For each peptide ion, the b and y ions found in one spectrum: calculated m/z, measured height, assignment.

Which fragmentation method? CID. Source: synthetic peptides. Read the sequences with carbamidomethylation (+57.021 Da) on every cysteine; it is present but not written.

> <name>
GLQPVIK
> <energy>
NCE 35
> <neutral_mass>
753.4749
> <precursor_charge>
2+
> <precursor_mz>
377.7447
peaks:
147.113;6 <y1>, 171.113;34 <b2>, 228.663;2 <y4²⁺>, 260.197;5 <y2>, 292.692;32 <y5²⁺>, 299.171;24 <b3>, 349.234;11 <y6²⁺>, 359.265;22 <y3>, 456.318;63 <y4>, 495.293;4 <b5>
584.377;100 <y5>, 608.377;12 <b6>

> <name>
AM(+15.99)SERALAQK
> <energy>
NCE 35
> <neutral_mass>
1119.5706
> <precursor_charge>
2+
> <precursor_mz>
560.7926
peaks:
219.080;4 <b2>, 275.171;21 <y2>, 343.719;3 <y6²⁺>, 346.208;39 <y3>, 388.192;7 <b7²⁺>, 408.240;7 <y7²⁺>, 423.711;21 <b8²⁺>, 435.154;10 <b4>, 451.756;27 <y8²⁺>, 459.293;23 <y4>
487.740;25 <b9²⁺>, 525.274;25 <y9²⁺>, 530.330;89 <y5>, 591.255;6 <b5>, 662.293;14 <b6>, 686.431;34 <y6>, 775.377;61 <b7>, 815.473;8 <y7>, 846.414;75 <b8>, 902.505;41 <y8>
974.472;100 <b9>

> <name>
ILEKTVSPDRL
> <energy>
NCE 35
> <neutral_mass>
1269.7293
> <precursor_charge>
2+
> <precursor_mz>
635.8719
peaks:
227.175;11 <b2>, 288.203;16 <y2>, 342.718;2 <b6²⁺>, 356.218;11 <b3>, 386.234;1 <b7²⁺>, 403.230;2 <y3>, 434.761;2 <b8²⁺>, 458.267;25 <y8²⁺>, 484.313;10 <b4>, 500.283;32 <y4>
522.788;23 <y9²⁺>, 570.325;40 <b10²⁺>, 579.330;50 <y10²⁺>, 585.361;23 <b5>, 587.315;55 <y5>, 684.429;17 <b6>, 686.383;54 <y6>, 771.461;12 <b7>, 787.431;100 <y7>, 868.514;1 <b8>
915.526;20 <y8>, 983.541;15 <b9>, 1044.568;20 <y9>, 1157.652;1 <y10>

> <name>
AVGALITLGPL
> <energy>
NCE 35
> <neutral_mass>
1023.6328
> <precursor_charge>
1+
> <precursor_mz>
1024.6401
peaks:
399.260;1 <y4>, 412.255;5 <b5>, 500.308;15 <y5>, 525.340;19 <b6>, 613.392;8 <y6>, 626.387;43 <b7>, 726.476;5 <y7>, 739.471;86 <b8>, 796.493;100 <b9>, 797.513;4 <y8>
854.535;9 <y9>, 893.545;5 <b10>

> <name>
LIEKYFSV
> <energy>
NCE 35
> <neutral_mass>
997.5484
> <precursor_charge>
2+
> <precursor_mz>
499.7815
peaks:
205.118;6 <y2>, 227.175;27 <b2>, 352.187;2 <y3>, 356.218;3 <b3>, 386.697;1 <y6²⁺>, 441.242;6 <b7²⁺>, 443.239;2 <y7²⁺>, 484.313;1 <b4>, 515.250;1 <y4>, 643.345;8 <y5>
647.376;2 <b5>, 772.388;100 <y6>, 794.445;10 <b6>, 881.477;11 <b7>, 885.472;3 <y7>

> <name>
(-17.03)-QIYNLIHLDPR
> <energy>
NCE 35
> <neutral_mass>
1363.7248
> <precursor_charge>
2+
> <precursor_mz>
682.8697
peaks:
272.172;57 <y2>, 502.230;1 <b4>, 615.314;5 <b5>, 637.342;5 <y5>, 728.398;1 <b6>, 750.426;2 <y6>, 865.457;3 <b7>, 978.541;3 <b8>, 1093.568;100 <b9>

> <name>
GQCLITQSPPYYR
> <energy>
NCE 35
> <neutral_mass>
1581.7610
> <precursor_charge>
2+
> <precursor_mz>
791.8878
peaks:
338.182;5 <y2>, 346.118;3 <b3>, 459.202;5 <b4>, 572.286;17 <b5>, 598.298;8 <y4>, 673.334;8 <b6>, 695.351;100 <y5>, 699.348;11 <y11²⁺>, 763.377;1 <y12²⁺>, 782.383;59 <y6>
801.392;4 <b7>, 888.424;41 <b8>, 910.442;15 <y7>, 985.477;3 <b9>, 1011.489;49 <y8>, 1124.573;13 <y9>, 1237.658;3 <y10>, 1245.593;5 <b11>, 1397.688;2 <y11>, 1408.657;5 <b12>

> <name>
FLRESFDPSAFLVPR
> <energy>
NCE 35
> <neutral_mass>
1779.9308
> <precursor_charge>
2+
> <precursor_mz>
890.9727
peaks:
272.172;4 <y2>, 371.240;2 <y3>, 417.261;5 <b3>, 484.324;3 <y4>, 501.274;1 <y9²⁺>, 546.303;4 <b4>, 575.780;2 <b10²⁺>, 618.325;6 <y11²⁺>, 631.393;4 <y5>, 633.336;4 <b5>
649.314;2 <b11²⁺>, 702.430;4 <y6>, 705.856;2 <b12²⁺>, 755.390;3 <b13²⁺>, 760.896;3 <y13²⁺>, 780.404;5 <b6>, 789.462;2 <y7>, 817.438;2 <y14²⁺>, 886.515;43 <y8>, 895.431;100 <b7>
1001.541;4 <y9>, 1148.610;3 <y10>, 1150.553;2 <b10>, 1235.642;5 <y11>, 1297.621;2 <b11>, 1364.684;6 <y12>, 1410.705;3 <b12>, 1509.774;9 <b13>, 1606.826;1 <b14>

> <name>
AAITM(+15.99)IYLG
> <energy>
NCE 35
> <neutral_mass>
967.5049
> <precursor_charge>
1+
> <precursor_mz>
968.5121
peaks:
504.249;5 <b5>, 612.306;1 <y5>, 617.333;16 <b6>, 713.354;4 <y6>, 780.396;51 <b7>, 893.480;100 <b8>

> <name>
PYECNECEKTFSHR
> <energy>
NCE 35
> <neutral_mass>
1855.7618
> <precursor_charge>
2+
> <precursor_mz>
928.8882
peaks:
261.123;2 <b2>, 312.178;11 <y2>, 390.166;12 <b3>, 399.210;34 <y3>, 452.735;2 <y7²⁺>, 532.751;3 <y8²⁺>, 546.278;49 <y4>, 550.197;13 <b4>, 597.272;1 <y9²⁺>, 647.326;100 <y5>
654.294;2 <y10²⁺>, 664.240;7 <b5>, 734.309;56 <y11²⁺>, 773.303;2 <b12²⁺>, 775.421;64 <y6>, 793.282;20 <b6>, 798.830;75 <y12²⁺>, 841.832;7 <b13²⁺>, 880.362;43 <y13²⁺>, 904.464;31 <y7>
953.313;6 <b7>, 1064.494;67 <y8>, 1082.355;22 <b8>, 1193.537;30 <y9>, 1210.450;36 <b9>, 1307.580;28 <y10>, 1311.498;13 <b10>, 1458.566;22 <b11>, 1467.610;23 <y11>, 1545.599;6 <b12>
1596.653;7 <y12>, 1682.657;20 <b13>, 1759.716;1 <y13>